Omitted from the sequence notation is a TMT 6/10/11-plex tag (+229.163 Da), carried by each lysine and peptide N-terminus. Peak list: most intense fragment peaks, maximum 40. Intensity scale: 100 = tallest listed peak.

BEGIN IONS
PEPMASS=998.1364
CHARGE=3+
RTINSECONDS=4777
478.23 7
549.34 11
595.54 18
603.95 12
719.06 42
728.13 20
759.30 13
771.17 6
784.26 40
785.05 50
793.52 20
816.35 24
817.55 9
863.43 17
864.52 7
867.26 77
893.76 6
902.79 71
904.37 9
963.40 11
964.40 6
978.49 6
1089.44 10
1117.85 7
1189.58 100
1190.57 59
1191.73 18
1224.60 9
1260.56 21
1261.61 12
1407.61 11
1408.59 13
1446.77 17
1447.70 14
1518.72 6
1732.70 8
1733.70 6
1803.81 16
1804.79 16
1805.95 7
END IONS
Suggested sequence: EVQYNPTYETMFAPEFGPENPFR (prob. 90%)
PTMs: only the fixed ones | Formula: C135[13C]4H195N30[15N]O41S | Monoisotopic mass: 2991.3952 Da | Cleavages seen: 8 of 22 | From protein: Pre-mRNA-processing factor 17 (CDC40, O60508) | Residues: 78-100 | Measured neutral mass: 2991.387 Da
Annotation:
y10++ 595.54
y6 759.30
b11-H2O++ 784.26
b11++ 793.52
y7 816.35
b5 863.43
b5 iso1 864.52
b12++ 867.26
b13++ 902.79
y8 963.40
y8 iso1 964.40
b16++ 1089.44
b17++ 1117.85
y10 1189.58
y10 iso1 1190.57
b8 1224.60
y11 1260.56
y11 iso1 1261.61
y12 1407.61
b12 1732.70
b12 iso1 1733.70
b13 1803.81
b13 iso1 1804.79

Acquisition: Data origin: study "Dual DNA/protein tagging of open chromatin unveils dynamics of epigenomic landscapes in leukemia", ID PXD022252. The sample was obtained from Homo sapiens. Sample details: material: nuclear lysate; extract: streptavidin enrichment of biotin-tagged chromatin proteins. The digest was prepared with trypsin. Instrument and fragmentation method: LTQ Orbitrap, CID. Fragment m/z values are accurate only to about 0.5.